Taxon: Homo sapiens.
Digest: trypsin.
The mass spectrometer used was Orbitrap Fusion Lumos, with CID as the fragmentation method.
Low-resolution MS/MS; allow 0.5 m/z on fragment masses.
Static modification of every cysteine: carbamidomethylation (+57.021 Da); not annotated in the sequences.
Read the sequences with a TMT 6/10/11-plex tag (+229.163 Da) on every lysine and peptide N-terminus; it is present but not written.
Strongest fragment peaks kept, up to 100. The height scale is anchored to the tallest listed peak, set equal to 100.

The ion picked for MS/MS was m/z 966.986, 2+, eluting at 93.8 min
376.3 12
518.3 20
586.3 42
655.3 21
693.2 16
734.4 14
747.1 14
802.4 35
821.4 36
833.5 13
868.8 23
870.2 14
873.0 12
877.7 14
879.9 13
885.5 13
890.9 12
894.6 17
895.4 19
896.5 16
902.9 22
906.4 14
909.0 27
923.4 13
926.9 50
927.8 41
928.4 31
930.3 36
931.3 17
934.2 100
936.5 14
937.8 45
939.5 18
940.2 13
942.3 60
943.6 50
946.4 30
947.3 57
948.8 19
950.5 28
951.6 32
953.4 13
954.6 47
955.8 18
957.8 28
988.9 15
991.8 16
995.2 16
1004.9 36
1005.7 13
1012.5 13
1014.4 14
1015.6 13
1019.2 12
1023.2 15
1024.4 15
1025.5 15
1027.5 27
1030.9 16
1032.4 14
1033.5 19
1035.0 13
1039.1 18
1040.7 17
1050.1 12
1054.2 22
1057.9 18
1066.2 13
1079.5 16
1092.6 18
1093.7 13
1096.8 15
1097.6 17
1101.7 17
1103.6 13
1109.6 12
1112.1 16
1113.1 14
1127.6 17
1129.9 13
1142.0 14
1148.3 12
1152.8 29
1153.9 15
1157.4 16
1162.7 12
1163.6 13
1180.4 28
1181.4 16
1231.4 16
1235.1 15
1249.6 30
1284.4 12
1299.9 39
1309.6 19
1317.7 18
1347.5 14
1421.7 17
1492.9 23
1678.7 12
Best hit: LAGDS(ph)FIVSSEFPVR
P(correct): 0.95
Modified residues: phosphorylation on S5 | Elemental formula: C82[13C]4H135N19[15N]O28P | Matched intensity: 15% | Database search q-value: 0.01 | Source protein: TATA box-binding protein-associated factor RNA polymerase I subunit D (TAF1D, Q9H5J8) | Location: 230-244 | Taxon: Homo sapiens | Order not fixed by the main ion series: L1-D4, I7-V8, S10-E11, F12-R15
Matched peaks: [(518.3, "y4"), (586.3, "b4"), (655.3, "b5-H3PO4"), (734.4, "y6"), (802.4, "b6-H3PO4"), (821.4, "y7"), (1014.4, "b8-H3PO4"), (1033.5, "y9"), (1101.7, "b9-H3PO4"), (1180.4, "y10"), (1249.6, "y11-H3PO4"), (1317.7, "b11-H3PO4"), (1347.5, "y11"), (1421.7, "y13-H3PO4")]